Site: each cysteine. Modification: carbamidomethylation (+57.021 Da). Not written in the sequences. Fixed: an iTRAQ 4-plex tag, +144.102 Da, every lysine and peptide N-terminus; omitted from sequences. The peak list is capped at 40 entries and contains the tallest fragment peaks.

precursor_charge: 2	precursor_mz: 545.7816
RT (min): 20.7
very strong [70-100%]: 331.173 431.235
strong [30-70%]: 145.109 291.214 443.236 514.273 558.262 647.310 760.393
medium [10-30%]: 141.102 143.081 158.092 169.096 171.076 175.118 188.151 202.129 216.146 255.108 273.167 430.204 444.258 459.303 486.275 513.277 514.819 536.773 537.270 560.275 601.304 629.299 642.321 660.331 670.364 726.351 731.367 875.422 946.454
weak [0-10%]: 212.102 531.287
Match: ADLSEAANR
Reliability: 99%
Mods: only the fixed ones; Molecular formula: C41[13C]3H75N14[15N]O17; Monoisotopic mass: 1089.5536 Da; Backbone bonds with an ion: 7 of 8; Source protein: Vimentin (VIM, P08670); Location: 296-304; Species: Homo sapiens; Precursor neutral mass: 1089.549 Da; Residues whose order the peaks leave open: A7-N8
Identified fragments:
143.081  internal-AA
145.109  cleaved tag
158.092  y1-17
175.118  y1
188.151  a1
216.146  b1
331.173  b2
431.235  y4
444.258  b3
513.277  b4-18
531.287  b4
536.773  precursor-18^2
537.270  precursor-17^2
560.275  y5
629.299  y6-18
642.321  b5-18
647.310  y6
660.331  b5
731.367  b6
760.393  y7
875.422  y8

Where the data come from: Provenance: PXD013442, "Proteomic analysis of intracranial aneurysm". Taxonomy: Homo sapiens. Experimental condition: material: brain vessel tissue; groups in itraq mix: control and three intracranial aneurysm subgroups (pooled). Proteins were digested with trypsin. For these measurements the instrument was LTQ Orbitrap and fragmentation was done by HCD.